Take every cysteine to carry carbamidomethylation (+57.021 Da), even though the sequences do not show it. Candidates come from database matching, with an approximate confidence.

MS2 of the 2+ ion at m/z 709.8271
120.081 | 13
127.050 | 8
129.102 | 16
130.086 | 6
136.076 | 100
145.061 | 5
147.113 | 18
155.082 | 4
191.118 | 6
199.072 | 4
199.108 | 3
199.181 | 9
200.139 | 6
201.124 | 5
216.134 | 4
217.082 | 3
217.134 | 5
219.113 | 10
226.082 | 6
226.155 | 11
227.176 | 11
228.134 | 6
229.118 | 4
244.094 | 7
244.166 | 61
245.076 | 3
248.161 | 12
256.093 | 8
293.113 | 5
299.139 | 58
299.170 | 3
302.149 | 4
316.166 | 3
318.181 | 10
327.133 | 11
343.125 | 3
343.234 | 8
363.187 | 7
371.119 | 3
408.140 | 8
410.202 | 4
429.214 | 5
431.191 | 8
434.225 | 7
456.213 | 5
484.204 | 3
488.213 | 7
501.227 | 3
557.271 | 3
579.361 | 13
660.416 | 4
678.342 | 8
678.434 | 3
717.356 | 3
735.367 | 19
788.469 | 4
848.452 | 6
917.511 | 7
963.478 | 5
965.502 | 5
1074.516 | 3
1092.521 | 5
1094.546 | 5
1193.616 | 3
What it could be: {"YYEDIGPFADTK": "99%"}
Modified residues: none; Molecular formula: C66H91N13O22; Theoretical neutral mass: 1417.6402 Da; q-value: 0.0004; Order not fixed by the main ion series: P7-F8
Peak identities:
m/z 120.081: F immonium
m/z 129.102: y1-H2O
m/z 130.086: y1-NH3
m/z 136.076: Y immonium
m/z 147.113: y1
m/z 155.082: GP internal
m/z 191.118: FA-CO internal
m/z 199.072: DT-H2O internal
m/z 201.124: DI-CO internal
m/z 217.082: DT internal
m/z 219.113: FA internal
m/z 229.118: DI internal
m/z 245.076: ED internal
m/z 248.161: y2
m/z 293.113: YE internal
m/z 299.139: a2
m/z 302.149: GPF internal
m/z 316.166: PFA internal
m/z 327.133: b2
m/z 363.187: y3
m/z 408.140: YED internal
m/z 431.191: PFAD internal
m/z 434.225: y4
m/z 678.342: y6
m/z 717.356: y7-H2O
m/z 735.367: y7
m/z 848.452: y8
m/z 963.478: y9
m/z 1074.516: y10-H2O
m/z 1092.521: y10

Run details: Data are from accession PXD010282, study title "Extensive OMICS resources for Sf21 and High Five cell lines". Species listed for the study: Spodoptera frugiperda and Trichoplusia ni. Sample details: strain: Sf21; material: cells; extract: tryptic peptides, high pH reversed-phase prefractionated; method: MaxQuant Andromeda peak list, HCD FTMS. Digestion of the proteins employed trypsin. The peak lists were processed by MaxQuant, which moves fragments of known charge to their 1+ m/z.